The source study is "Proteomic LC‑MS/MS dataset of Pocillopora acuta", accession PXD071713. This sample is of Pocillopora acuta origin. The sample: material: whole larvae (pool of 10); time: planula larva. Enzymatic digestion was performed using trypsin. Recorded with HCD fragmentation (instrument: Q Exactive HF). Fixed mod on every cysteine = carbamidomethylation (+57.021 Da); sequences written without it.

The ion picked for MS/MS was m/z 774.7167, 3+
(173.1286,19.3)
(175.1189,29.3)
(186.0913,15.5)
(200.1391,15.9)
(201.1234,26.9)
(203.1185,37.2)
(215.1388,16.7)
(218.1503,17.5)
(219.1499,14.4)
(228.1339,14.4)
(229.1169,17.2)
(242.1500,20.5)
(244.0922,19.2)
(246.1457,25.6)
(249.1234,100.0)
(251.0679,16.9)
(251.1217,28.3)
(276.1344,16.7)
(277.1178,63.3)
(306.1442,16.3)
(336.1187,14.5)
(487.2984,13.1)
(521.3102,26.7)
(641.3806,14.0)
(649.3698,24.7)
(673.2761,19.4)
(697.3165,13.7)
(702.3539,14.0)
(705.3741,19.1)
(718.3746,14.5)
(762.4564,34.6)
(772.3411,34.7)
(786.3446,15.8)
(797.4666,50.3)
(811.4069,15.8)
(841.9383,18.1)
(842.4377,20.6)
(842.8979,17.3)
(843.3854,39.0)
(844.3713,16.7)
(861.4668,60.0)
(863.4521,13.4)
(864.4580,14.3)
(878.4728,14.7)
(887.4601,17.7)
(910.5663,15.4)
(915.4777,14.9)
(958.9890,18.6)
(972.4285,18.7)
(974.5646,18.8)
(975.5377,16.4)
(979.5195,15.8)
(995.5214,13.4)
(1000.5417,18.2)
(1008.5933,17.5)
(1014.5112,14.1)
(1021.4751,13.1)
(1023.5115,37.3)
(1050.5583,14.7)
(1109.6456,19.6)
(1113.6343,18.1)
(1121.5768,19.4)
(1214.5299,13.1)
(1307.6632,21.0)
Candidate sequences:
* FEESFSNEDKTFVIQFQVK: almost certain, 99%
Modified residues: none
Mass error: +2.9 ppm
Matched intensity: 31%
Peak annotations: a_2 (249.12); b_2 (277.12); y_4 (521.31); y_5 (649.37); y_6 (762.46); b_13-NH3++ (772.34); y_14++ (841.94); y_14++ M+1 (842.44); y_15++ (915.48); y_16++ (958.99); y_8 (1008.59); y_17-H2O++ (1014.51); y_17++ (1023.51); y_9 (1109.65)
Likely interfering peptide: DYGVLLEDQGVALR/2 at m/z 774.41, with y_1 (175.12); b_3 (336.12); y_8 (887.46); y_9 (1000.54); y_10 (1113.63)